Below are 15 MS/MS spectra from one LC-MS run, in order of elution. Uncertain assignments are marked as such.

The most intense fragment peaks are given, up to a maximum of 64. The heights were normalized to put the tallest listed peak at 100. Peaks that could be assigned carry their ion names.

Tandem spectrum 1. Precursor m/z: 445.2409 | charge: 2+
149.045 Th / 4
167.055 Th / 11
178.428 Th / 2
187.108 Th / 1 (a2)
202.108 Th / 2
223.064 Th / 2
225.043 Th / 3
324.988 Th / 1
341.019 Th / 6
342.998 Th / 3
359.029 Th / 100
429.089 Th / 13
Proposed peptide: DVLKDSGR
Estimated probability: 35%
Competing matches: anything else [65%]

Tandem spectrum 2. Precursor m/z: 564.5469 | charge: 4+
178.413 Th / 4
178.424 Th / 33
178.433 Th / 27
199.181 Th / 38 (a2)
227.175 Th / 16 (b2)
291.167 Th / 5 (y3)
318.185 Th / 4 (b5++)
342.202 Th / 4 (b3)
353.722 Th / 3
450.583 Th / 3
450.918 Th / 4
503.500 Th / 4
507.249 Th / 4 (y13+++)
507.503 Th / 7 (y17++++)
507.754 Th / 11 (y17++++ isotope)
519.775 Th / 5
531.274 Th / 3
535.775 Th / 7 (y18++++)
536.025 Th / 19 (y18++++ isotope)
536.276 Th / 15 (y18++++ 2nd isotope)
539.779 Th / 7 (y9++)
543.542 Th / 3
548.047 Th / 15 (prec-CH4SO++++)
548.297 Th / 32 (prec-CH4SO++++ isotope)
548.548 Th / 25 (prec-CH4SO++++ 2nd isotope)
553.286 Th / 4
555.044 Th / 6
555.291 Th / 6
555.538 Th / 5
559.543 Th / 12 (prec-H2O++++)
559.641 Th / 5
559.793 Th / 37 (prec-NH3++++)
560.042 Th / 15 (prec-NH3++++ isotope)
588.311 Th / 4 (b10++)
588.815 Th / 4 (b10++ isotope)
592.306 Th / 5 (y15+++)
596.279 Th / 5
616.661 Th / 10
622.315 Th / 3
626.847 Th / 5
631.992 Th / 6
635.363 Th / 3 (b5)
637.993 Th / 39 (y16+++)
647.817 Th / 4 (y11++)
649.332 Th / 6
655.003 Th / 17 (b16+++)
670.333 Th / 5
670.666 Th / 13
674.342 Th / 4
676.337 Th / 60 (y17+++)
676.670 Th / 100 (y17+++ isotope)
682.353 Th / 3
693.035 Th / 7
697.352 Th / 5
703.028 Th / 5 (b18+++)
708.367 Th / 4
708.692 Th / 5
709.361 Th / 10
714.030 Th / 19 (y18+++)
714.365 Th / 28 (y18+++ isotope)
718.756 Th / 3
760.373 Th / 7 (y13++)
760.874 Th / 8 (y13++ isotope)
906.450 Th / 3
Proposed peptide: LLDHRVPQTDM(ox)TFRHVGSK via the M+2 peak
Estimated probability: 98%

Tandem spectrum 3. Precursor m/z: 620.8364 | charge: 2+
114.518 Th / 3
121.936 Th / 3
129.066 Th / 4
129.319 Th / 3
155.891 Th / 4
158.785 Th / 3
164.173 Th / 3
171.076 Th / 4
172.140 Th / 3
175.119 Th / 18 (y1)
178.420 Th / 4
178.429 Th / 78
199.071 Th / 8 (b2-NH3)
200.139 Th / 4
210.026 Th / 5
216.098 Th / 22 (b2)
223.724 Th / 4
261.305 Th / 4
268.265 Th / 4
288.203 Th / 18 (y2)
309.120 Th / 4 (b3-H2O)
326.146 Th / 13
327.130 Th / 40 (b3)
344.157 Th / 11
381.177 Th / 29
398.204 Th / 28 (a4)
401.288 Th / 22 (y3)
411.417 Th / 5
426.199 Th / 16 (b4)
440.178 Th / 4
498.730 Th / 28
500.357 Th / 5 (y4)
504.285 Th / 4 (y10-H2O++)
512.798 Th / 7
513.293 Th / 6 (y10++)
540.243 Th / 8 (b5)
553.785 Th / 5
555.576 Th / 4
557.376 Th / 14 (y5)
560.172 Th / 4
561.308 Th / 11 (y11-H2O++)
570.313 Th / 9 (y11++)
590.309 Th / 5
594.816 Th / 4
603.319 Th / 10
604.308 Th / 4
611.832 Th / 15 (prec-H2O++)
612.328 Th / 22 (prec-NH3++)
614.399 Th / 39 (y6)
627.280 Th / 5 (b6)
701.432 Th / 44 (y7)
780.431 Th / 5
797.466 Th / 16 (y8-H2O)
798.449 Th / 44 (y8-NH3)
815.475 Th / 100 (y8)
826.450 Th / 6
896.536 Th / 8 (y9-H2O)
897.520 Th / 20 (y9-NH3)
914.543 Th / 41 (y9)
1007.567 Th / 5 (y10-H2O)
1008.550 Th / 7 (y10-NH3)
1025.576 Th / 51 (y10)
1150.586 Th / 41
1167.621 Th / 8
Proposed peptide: TNQ(-nh3)VNSGGVLLR
Estimated probability: 75%
Competing matches: anything else [25%]

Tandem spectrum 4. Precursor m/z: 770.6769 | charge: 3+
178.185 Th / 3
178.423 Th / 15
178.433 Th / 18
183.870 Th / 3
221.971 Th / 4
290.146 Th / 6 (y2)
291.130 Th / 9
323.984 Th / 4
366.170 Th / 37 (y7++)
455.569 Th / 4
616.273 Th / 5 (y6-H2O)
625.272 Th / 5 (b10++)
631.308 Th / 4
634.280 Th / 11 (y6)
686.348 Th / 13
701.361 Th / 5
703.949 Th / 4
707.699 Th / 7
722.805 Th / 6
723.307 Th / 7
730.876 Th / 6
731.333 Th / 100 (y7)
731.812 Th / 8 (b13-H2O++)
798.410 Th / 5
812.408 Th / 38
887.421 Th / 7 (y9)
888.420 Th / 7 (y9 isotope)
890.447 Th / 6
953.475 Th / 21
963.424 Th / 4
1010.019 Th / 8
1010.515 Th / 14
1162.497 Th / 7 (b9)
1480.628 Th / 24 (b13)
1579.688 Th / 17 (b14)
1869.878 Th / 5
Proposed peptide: KYTYNYEAESSSGVPGTADS(fo)R
Estimated probability: 40%
Competing matches: anything else [60%]

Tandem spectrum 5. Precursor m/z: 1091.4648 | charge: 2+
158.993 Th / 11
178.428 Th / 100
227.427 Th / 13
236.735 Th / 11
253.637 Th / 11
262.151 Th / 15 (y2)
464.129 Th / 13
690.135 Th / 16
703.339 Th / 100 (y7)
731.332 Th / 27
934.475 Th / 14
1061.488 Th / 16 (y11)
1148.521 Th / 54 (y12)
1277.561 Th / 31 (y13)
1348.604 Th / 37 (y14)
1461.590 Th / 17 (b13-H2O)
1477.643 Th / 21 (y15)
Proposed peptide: YTYNYEAESS(fo)SGVPGTADSR
Estimated probability: 20%
Competing matches: YTYNYEAESSS(fo)GVPGTADSR [20%]; anything else [60%]

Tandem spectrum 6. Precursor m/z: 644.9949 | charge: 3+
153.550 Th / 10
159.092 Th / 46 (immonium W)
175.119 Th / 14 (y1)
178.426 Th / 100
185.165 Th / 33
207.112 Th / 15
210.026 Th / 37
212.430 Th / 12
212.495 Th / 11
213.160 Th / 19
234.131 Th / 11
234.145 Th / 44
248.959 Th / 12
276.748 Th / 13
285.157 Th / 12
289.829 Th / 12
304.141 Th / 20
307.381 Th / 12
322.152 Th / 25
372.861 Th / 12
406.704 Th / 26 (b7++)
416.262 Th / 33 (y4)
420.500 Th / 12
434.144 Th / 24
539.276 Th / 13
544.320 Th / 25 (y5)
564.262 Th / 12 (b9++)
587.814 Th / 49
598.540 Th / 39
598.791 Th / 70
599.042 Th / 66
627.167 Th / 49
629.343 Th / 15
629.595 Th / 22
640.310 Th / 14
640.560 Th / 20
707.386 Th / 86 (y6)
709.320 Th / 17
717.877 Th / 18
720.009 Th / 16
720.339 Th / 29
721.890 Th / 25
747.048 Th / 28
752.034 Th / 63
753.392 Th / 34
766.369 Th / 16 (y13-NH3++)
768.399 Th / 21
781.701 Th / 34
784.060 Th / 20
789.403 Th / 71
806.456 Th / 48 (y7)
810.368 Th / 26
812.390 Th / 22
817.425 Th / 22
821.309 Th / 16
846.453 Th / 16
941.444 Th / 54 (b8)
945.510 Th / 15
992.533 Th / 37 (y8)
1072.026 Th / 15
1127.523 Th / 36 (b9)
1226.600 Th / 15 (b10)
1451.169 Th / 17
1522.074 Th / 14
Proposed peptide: RN(deam)LQNNAEWVYQGAIR
Estimated probability: 35%
Competing matches: RNLQNN(deam)AEWVYQGAIR [25%]; RNLQN(deam)NAEWVYQGAIR [20%]; RNLQ(deam)NNAEWVYQGAIR [5%]

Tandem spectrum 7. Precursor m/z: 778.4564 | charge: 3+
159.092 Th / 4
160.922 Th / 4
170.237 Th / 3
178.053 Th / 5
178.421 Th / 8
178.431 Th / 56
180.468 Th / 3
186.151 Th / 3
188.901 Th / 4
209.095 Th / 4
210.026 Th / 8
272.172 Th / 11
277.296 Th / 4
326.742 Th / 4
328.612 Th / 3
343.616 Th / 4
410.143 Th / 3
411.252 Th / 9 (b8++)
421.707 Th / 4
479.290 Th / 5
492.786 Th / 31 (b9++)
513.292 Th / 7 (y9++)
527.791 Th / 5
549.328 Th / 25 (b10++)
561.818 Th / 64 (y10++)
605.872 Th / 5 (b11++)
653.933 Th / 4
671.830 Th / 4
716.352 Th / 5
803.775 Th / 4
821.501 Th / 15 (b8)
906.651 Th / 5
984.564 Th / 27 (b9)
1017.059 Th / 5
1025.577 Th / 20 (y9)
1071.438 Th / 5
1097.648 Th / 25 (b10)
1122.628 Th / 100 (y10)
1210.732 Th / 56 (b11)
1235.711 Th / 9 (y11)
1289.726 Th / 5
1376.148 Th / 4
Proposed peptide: GLVRAPQVYILPPPAEQLSRK via the M+1 peak
Estimated probability: 90%

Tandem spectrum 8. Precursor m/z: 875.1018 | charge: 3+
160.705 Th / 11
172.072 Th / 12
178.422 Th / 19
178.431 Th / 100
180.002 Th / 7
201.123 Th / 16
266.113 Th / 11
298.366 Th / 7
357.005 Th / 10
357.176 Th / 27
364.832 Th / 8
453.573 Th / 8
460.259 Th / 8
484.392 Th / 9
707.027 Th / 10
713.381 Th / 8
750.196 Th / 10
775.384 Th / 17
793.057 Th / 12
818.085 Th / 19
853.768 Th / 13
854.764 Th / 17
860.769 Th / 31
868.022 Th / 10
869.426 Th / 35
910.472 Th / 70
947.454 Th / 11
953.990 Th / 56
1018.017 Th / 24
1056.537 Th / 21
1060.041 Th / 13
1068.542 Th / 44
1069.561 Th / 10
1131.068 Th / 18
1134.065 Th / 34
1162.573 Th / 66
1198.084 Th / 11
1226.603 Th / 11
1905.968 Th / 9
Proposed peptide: no confident match

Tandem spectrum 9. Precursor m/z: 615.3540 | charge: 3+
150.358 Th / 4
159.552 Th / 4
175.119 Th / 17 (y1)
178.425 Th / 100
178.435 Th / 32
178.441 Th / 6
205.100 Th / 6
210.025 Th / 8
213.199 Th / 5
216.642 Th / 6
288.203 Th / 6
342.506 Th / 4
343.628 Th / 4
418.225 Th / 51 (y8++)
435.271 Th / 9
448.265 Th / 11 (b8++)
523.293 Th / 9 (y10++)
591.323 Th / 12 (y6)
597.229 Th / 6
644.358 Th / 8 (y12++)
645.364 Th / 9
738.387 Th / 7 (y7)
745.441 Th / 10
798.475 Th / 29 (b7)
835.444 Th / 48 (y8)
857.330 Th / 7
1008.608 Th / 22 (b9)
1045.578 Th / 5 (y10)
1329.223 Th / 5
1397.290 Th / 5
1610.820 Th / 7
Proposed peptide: NSLKIEIPLPFGGKSSR via the M+1 peak
Estimated probability: 90%

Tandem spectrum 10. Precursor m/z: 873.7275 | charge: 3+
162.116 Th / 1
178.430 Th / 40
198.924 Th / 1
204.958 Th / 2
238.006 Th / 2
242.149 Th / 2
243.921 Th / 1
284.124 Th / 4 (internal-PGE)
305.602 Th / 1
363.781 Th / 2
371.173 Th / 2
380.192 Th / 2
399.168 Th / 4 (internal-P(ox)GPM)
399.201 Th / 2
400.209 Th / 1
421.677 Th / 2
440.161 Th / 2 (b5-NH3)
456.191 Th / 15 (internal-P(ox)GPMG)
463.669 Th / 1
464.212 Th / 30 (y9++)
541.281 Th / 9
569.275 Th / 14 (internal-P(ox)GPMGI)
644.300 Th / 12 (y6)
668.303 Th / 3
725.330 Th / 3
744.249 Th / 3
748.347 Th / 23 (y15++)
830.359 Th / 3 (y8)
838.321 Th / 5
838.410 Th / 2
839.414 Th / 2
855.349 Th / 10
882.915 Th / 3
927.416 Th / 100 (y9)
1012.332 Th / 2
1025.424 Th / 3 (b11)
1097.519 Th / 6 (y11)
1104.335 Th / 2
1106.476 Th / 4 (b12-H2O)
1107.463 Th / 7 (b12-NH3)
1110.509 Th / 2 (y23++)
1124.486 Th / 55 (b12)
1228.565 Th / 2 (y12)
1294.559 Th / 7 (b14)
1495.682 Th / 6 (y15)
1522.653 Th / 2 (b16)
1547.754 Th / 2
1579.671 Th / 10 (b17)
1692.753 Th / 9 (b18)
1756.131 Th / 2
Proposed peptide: NGPMGPPGM(diox)PGVP(ox)GPMGIPGEPGEEGR
Estimated probability: 35%
Competing matches: anything else [65%]

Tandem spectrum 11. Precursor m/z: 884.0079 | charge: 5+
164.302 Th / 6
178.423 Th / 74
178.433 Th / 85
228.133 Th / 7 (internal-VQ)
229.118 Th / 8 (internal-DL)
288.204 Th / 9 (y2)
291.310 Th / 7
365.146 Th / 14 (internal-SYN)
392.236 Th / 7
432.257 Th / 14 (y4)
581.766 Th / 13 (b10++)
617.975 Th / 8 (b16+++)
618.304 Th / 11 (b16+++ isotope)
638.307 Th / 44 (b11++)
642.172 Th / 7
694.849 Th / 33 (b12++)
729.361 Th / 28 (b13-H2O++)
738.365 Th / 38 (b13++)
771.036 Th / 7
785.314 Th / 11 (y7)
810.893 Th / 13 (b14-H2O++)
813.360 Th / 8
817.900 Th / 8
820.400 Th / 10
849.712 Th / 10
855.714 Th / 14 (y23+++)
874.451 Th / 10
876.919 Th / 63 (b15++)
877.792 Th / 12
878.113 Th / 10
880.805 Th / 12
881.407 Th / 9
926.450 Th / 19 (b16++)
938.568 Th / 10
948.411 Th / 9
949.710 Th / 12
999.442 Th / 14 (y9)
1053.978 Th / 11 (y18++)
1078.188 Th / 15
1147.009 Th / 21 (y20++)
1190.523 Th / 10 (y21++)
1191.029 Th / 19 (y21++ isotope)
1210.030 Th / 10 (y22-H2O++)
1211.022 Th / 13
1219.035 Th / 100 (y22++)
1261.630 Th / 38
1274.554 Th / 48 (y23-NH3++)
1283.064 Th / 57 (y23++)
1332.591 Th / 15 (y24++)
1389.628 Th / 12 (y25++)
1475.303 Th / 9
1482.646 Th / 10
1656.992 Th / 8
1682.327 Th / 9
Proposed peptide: YHM(ox)KADSVVDLLSYNVQGSGETTYDHKNTFTLSC(triox)DGSLR
Estimated probability: 35%
Competing matches: anything else [65%]

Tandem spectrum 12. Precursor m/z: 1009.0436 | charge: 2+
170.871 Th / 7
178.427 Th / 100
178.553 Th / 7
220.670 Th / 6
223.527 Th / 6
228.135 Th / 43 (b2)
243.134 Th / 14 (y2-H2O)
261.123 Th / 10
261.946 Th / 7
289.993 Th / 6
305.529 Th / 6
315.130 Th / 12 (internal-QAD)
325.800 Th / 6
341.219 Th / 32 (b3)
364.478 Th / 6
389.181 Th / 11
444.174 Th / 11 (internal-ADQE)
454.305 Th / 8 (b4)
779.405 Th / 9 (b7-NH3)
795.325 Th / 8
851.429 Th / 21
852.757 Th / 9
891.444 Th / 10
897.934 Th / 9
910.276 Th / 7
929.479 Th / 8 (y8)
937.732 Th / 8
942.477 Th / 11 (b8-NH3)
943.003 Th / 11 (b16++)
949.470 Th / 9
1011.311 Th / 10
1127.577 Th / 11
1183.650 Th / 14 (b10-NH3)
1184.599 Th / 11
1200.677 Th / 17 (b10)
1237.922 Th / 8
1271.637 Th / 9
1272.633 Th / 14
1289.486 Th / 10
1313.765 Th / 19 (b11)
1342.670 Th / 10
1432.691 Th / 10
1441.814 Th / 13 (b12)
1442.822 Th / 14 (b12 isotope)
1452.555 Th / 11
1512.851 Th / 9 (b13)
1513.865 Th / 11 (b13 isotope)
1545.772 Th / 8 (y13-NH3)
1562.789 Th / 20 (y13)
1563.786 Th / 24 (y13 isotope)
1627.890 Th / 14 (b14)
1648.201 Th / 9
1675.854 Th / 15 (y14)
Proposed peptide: LNILNNNYKILQADQEL via the M+1 peak
Estimated probability: 99%

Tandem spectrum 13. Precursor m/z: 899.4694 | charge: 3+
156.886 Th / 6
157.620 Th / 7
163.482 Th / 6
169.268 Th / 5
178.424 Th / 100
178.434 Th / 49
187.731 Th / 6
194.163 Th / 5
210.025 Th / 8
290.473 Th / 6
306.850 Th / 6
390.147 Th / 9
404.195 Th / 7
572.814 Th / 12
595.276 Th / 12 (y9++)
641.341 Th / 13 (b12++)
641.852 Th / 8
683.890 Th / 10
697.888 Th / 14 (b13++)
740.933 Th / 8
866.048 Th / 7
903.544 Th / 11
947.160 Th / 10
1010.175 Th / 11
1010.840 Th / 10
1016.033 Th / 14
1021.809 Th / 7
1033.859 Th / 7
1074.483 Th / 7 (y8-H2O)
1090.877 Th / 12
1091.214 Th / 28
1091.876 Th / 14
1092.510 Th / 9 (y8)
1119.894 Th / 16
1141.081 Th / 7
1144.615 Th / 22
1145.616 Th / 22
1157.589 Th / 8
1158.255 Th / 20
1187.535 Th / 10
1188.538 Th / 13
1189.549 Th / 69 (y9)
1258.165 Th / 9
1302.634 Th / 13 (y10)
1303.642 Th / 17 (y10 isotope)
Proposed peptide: SPSQADINKIVQILPW(diox)EQNEQVK
Estimated probability: 25%
Competing matches: anything else [75%]

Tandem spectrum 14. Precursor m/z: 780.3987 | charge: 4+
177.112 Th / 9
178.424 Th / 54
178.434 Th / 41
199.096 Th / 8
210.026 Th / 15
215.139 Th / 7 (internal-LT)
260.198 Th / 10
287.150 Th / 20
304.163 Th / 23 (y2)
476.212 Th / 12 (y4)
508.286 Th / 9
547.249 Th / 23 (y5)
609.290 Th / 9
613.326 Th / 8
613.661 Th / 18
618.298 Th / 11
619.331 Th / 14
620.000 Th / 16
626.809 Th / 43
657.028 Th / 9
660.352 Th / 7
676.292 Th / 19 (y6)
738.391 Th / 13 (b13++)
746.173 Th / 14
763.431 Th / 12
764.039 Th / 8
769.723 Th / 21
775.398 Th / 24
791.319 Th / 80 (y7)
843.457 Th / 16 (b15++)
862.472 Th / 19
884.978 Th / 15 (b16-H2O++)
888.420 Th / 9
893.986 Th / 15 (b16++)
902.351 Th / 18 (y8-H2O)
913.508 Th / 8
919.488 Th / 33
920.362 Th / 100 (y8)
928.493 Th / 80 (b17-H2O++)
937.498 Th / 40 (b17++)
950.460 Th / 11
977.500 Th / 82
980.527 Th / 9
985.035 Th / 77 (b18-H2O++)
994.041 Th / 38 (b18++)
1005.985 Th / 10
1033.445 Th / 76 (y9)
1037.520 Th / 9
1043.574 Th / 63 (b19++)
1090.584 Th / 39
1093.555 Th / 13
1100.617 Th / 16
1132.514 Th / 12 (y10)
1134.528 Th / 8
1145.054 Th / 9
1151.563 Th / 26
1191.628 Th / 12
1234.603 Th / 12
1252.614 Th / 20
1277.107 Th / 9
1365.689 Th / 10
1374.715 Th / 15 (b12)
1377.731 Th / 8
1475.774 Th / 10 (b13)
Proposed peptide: SILQMSLDHHIVTPLTSLVIEN(deam)EAGDER
Estimated probability: 99%

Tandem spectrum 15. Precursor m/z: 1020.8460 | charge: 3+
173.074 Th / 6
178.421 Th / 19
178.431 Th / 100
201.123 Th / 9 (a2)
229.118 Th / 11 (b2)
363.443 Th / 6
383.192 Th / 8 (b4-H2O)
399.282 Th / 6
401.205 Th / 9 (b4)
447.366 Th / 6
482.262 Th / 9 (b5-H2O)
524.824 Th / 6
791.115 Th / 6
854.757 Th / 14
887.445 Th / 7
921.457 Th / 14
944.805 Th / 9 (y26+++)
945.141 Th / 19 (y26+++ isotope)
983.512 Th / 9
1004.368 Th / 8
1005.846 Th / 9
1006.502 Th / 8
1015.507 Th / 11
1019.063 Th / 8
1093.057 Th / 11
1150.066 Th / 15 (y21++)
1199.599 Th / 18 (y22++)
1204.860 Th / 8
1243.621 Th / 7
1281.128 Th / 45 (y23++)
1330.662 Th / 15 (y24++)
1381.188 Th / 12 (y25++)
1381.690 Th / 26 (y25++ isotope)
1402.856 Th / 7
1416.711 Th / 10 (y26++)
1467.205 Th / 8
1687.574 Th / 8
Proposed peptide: DLATVYVDVLKDS(fo)GRDYVSQFEGSALGK
Estimated probability: 15%
Competing matches: DLATVYVDVLKDSGRDYVS(fo)QFEGSALGK [10%]; DLATVYVDVLKDSGRDYVSQFEGS(fo)ALGK [10%]; anything else [65%]

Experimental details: The material is from Homo sapiens. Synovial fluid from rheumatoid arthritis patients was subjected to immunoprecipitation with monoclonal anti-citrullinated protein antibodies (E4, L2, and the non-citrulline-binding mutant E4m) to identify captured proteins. Recorded for this sample: material: synovial fluid, immunoprecipitated; clinical group: rheumatoid arthritis. The proteins underwent trypsin digestion. Spectra were recorded on Orbitrap Fusion Lumos using HCD fragmentation.